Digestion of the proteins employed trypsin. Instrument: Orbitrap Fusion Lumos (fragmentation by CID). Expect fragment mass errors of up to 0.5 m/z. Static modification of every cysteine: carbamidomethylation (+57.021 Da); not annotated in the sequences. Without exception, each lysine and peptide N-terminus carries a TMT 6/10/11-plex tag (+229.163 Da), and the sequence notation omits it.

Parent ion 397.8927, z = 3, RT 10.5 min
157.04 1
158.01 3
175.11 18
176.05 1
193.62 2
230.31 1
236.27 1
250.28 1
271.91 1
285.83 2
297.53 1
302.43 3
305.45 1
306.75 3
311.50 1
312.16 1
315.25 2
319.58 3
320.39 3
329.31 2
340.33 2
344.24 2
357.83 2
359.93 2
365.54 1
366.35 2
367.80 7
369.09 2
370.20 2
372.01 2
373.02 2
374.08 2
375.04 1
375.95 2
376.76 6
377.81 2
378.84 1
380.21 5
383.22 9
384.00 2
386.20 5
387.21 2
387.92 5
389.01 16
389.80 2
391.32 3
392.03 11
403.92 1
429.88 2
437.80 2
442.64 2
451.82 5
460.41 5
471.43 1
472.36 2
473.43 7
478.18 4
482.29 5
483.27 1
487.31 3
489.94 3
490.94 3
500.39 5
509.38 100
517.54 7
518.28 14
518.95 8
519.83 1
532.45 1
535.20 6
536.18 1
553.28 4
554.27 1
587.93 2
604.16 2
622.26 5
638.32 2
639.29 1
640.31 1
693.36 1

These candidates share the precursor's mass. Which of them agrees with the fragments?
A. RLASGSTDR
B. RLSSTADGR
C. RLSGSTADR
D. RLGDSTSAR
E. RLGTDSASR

The answer is A, RLASGSTDR. Matches among the b and y ions: 16 for A, 9 for B, 9 for C, 10 for D and 11 for E.

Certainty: 0.99
Fragment ions:
y_1	175.11
b_5^2	357.83
b_1	386.20
b_1 13C	387.21
precursor-H2O^3	392.03
b_7^2	451.82
y_4	478.18
b_2-NH3	482.29
b_2-NH3 13C	483.27
b_8^2	509.38
y_5-NH3	518.28
y_5	535.20
y_5 13C	536.18
y_6	622.26